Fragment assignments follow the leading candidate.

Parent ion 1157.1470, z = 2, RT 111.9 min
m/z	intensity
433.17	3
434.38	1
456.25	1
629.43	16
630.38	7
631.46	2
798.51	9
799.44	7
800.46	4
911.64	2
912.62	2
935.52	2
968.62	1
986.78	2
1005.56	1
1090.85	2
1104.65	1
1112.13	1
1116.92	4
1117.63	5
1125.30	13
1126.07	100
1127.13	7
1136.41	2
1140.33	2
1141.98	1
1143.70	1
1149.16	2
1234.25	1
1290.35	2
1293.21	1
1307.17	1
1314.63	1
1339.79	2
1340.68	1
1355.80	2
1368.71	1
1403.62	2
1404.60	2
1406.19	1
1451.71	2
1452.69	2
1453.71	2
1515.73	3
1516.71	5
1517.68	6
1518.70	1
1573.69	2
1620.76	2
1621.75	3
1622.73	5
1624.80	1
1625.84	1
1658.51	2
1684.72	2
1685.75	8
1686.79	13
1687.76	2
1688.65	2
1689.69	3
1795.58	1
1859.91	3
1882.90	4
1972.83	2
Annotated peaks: y2+ +GK(tmt) = 433.17 | y4+ +PV = 629.43 | y9+ = 1117.63 | y12+ +LGC(nem) = 1515.73 | b6+ = 798.51 | b7+ +L = 911.64 | y4+ isotope = 630.38
Peptide matches:
1) (tmt)-ILGLGDLGC(nem)NGM(ox)GIPVGK(tmt) - high
Calculated mass: 2312.2638 Da
Precursor error: +6.8 ppm
Explained intensity: 15%
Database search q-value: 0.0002
Protein match: NADP-dependent malic enzyme (Me1, P06801)
Observed mass: 2312.279 Da
Stretches of unproven order: I1-D6, G8-C9, N10-I14, P15-V16, G17-K18

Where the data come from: Sample from Mus musculus. The proteins underwent trypsin digestion. Run on LTQ Orbitrap Velos, fragmented with CID. Low-resolution MS/MS; allow 0.5 m/z on fragment masses.